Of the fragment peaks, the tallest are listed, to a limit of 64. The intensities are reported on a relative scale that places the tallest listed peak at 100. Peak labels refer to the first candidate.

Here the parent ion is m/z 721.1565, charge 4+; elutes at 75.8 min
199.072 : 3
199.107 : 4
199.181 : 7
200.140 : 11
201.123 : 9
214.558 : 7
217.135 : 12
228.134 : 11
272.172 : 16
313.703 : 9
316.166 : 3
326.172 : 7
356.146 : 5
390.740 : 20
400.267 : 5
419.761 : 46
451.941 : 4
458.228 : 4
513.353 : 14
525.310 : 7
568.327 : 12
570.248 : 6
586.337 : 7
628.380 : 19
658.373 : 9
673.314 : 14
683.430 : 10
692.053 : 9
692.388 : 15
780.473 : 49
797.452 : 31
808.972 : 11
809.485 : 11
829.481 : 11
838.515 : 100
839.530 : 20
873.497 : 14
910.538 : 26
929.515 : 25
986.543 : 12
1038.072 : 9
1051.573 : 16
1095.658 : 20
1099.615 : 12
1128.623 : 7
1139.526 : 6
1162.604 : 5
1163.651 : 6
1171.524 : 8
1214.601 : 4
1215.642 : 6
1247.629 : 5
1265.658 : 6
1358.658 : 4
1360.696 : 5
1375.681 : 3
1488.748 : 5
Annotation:
y6 2+: 313.703
y8 +PG: 780.473
y8 2+: 390.740
y15 2+: 808.972
y16 2+ +E: 873.497
y18 2+ +PE: 986.543
b7: 797.452
b8 +L: 910.538
b16 2+: 929.515
b18 2+ +PF: 1051.573
b20 2+ +PG: 1128.623
a2: 199.181
int. DLP: 326.172
int. PEE: 356.146
Suggested sequence: ILGRELDLPEELVSRHPFPGPGLAIR - very likely, 90%
Modifications: none
Elemental formula: C131H213N37O36
Intensity explained: 32%
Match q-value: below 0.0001
Source protein: GMP synthase [glutamine-hydrolyzing] (Gmps, Q3THK7)
Location: 421-446
Protein's organism: Mus musculus
Measured neutral mass: 2880.597 Da
Order not shown by the fragments: I1-D7, P9-E10, L12-H16, P17-F18, P19-G20, P21-R26

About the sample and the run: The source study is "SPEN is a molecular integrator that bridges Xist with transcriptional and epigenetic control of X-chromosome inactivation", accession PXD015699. Sample: Mus musculus. Conditions of this sample: material: nuclear extract; extract: GFP-trap immunoprecipitate. Digestion of the proteins employed trypsin. Peptides were fragmented with HCD and the spectra were recorded on Q Exactive HF-X.